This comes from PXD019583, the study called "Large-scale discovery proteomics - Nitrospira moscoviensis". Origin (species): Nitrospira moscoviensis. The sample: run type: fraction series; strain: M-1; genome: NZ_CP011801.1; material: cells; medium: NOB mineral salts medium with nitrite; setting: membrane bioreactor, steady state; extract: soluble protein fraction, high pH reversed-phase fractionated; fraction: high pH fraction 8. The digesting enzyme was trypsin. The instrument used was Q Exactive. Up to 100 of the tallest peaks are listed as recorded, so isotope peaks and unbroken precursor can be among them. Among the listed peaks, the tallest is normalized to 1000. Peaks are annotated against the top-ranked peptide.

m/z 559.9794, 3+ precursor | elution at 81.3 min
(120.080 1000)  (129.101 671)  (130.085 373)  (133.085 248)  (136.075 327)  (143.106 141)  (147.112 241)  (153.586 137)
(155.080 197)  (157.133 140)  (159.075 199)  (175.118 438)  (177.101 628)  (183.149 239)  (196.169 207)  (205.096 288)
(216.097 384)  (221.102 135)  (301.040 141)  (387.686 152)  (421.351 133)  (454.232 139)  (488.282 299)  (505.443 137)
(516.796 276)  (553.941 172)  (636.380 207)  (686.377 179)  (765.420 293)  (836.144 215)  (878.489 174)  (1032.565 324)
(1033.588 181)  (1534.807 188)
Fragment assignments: 175.118: y1 +R, 636.380: y5, 765.420: y6 +E, 488.282: y8(2+) +PI, 516.796: y9(2+) +G, 205.096: b2 +GF, 177.101: a2, 155.080: internal GP, 216.097: internal SQ, 120.080: immonium F
Top hit: GFLSQLGPIEVSFKR
Confidence in the match: 90%
Other candidates: none
Modifications: none
Error: -5.1 ppm
Matched intensity: 44%
Protein's organism: Nitrospira moscoviensis
Precursor neutral mass: 1676.916 Da
Residues whose order the peaks leave open: G1-F2, L3-L6, P8-I9, V11-K14